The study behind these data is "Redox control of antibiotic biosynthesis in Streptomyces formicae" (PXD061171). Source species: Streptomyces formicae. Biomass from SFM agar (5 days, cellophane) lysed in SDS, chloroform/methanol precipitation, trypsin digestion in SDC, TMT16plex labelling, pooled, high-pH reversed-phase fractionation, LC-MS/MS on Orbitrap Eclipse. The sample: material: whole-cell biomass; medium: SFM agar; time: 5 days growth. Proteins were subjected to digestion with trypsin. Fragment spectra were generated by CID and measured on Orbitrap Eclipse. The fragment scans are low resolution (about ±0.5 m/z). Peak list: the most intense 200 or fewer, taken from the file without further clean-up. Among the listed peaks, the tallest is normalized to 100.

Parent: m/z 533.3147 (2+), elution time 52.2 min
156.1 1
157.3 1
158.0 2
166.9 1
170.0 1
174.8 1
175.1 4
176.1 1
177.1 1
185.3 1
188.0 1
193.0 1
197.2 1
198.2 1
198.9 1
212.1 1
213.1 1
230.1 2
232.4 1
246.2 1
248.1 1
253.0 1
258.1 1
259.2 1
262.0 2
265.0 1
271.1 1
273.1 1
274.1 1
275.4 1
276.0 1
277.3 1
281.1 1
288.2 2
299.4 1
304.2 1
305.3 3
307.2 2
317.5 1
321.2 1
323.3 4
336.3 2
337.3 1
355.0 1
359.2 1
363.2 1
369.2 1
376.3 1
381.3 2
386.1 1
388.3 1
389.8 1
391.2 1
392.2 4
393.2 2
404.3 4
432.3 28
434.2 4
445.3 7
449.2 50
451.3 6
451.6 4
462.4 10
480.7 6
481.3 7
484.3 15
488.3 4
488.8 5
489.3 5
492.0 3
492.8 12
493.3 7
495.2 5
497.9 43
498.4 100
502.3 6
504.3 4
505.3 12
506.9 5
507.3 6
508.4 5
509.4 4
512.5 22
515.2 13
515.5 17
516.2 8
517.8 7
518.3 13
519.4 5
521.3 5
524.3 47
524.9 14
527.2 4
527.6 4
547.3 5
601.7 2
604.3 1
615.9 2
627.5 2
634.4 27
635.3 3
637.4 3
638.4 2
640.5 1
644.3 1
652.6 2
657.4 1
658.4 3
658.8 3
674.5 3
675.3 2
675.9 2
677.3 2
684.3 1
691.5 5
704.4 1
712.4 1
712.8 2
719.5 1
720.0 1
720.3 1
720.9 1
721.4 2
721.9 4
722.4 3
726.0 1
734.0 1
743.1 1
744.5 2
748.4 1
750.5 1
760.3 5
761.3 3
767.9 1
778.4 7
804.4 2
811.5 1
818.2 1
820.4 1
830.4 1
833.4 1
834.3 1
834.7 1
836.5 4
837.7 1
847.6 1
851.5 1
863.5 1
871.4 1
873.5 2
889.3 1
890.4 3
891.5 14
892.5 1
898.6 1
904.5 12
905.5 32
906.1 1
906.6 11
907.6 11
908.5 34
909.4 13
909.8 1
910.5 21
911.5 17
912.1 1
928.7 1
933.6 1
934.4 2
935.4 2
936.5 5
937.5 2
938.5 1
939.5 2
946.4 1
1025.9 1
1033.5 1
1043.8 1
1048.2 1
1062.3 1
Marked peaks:
* 175.1 = y1
* 288.2 = y2
* 432.3 = y4
* 674.5 = y6
* 392.2 = b1
* 505.3 = b2
* 634.4 = b3
* 691.5 = b4
* 778.4 = b5
* 891.5 = b6
* 524.3 = parent-18^2
* 635.3 = b3 isotope
* 675.3 = y6 isotope
* 892.5 = b6 isotope
Top candidate: [TMTpro]-SLEGSLR [fairly high, 90%]; or [TMTpro]-SLGESLR [very low, 5%]
More than one peptide fits the precursor and some of the fragments.
Formula: C39[13C]7H81N11[15N]2O15
Calculated mass: 1064.6151 Da
Precursor error: -0.2 ppm
Share of listed intensity explained: 18%
Cleavages seen: 6 of 6
Source protein: DUF4190 domain-containing protein (KY5_5186, A0A291QFF0)
Protein positions: 251-257
Precursor neutral mass: 1064.615 Da